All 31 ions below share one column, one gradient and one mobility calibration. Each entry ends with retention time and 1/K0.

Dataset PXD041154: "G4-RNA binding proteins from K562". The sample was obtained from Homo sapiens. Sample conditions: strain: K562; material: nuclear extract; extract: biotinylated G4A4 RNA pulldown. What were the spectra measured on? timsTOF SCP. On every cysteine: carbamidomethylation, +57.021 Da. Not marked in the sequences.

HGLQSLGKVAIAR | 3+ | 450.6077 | 16.7 min | 0.770
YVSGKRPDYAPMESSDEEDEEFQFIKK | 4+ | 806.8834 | 24.2 min | 0.986
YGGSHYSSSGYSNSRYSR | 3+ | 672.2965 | 11.3 min | 0.911
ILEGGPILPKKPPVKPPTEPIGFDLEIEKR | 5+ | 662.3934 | 28.1 min | 0.962
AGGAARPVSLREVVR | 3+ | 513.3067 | 15.6 min | 0.813
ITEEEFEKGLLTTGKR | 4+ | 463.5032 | 24.9 min | 0.763
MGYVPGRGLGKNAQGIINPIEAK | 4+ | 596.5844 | 23.8 min | 0.951
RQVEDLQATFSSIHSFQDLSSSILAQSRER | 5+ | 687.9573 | 38.8 min | 0.901
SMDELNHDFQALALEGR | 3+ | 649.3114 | 34.1 min | 0.840
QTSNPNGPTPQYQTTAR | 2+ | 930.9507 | 12.7 min | 1.048
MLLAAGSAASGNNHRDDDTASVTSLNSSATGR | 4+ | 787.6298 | 20.0 min | 1.012
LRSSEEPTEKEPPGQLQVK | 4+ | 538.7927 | 13.4 min | 0.828
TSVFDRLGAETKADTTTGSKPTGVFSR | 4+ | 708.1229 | 24.8 min | 0.930
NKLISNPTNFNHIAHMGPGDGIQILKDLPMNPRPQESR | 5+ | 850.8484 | 31.7 min | 1.042
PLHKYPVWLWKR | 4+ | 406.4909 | 22.7 min | 0.724
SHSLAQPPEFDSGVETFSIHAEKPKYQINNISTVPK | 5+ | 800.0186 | 26.8 min | 1.031
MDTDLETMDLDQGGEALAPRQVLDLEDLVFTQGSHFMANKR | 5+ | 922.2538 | 42.6 min | 1.064
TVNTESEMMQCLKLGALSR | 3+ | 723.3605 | 31.9 min | 0.894
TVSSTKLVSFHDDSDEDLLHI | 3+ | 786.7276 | 30.3 min | 0.990
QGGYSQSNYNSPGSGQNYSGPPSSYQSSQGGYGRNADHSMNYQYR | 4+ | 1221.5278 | 19.3 min | 0.953
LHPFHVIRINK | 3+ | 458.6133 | 16.5 min | 0.770
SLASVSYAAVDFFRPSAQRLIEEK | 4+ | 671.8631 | 40.2 min | 0.926
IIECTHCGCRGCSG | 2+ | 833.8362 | 8.7 min | 1.007
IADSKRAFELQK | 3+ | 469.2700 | 13.7 min | 0.811
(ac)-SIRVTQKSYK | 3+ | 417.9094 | 12.7 min | 0.725
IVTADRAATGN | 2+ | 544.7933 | 9.6 min | 0.818
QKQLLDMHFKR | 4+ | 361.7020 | 16.7 min | 0.670
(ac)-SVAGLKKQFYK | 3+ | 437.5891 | 21.5 min | 0.738
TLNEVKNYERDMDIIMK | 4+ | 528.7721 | 29.3 min | 0.811
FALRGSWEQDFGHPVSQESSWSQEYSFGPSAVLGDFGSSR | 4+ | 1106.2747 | 41.1 min | 0.993
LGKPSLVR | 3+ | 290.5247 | 12.2 min | 0.672